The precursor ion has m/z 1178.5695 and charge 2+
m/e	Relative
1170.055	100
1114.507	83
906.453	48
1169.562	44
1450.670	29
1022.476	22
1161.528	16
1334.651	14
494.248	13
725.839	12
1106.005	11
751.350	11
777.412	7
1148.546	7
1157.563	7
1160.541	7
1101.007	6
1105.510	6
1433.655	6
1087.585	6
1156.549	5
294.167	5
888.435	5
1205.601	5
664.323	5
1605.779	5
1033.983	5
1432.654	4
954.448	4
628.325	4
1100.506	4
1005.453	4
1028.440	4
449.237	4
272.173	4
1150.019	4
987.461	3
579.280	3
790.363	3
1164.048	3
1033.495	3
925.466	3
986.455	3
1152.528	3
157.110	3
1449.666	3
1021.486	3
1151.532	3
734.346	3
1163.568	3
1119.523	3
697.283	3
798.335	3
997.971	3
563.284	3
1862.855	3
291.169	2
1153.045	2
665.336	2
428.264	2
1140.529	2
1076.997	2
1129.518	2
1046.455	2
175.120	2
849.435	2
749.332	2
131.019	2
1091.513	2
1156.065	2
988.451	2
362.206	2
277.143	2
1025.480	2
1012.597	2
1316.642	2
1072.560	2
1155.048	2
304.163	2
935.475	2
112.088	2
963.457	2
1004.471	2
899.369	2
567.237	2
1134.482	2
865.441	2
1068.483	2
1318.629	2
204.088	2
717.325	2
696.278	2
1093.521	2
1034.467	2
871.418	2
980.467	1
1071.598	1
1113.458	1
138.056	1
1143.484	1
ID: RHAEQERDELADEITNSASGK
Match confidence: 99%
Other contenders: none
Monoisotopic mass: 2355.1051 Da | Mass error: +8.2 ppm | Matched intensity: 64% | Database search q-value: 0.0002 | Organism: Homo sapiens
Explained peaks: imm(R-NH3) (112.088), b2-NH3 (277.143), y3 (291.169), b2 (294.167), y4 (362.206), y5 (449.237), b4 (494.248), y6 (563.284), y7 (664.323), b12-NH3(2+) (717.325), b12(2+) (725.839), b6 (751.350), y8 (777.412), b13(2+) (790.363), y9-H2O (888.435), y9 (906.453), b16(2+) (954.448), y18-H2O(2+) (987.461), b17(2+) (997.971), b8-H2O (1004.471), b8-NH3 (1005.453), y10 (1021.486), b8 (1022.476), b18(2+) (1033.495), b19-NH3(2+) (1068.483), b19(2+) (1076.997), y20-H2O(2+) (1091.513), y20(2+) (1100.506), y20(2+) M+1 (1101.007), b20(2+) (1105.510), b20(2+) M+1 (1106.005), b9-NH3 (1134.482), b9 (1151.532), b9 M+1 (1152.528), prec-H2O(2+) (1169.562), prec-NH3(2+) (1170.055), y12 (1205.601), y13-H2O (1316.642), b11-NH3 (1318.629), y13 (1334.651), b12-H2O (1432.654), b12-NH3 (1433.655), y14 (1449.666), b12 (1450.670), y15 (1605.779), y17 (1862.855)

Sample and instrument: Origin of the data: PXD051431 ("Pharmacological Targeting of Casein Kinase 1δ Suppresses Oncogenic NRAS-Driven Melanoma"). The biological source of the sample is Homo sapiens. Experimental condition: strain: SK-MEL-103; material: cells; treatment: bait: FLAG-S-NRAS Q61R; extract: tandem affinity purification (anti-FLAG then S-protein). Protease for the digest: trypsin. Instrument: Q Exactive, HCD.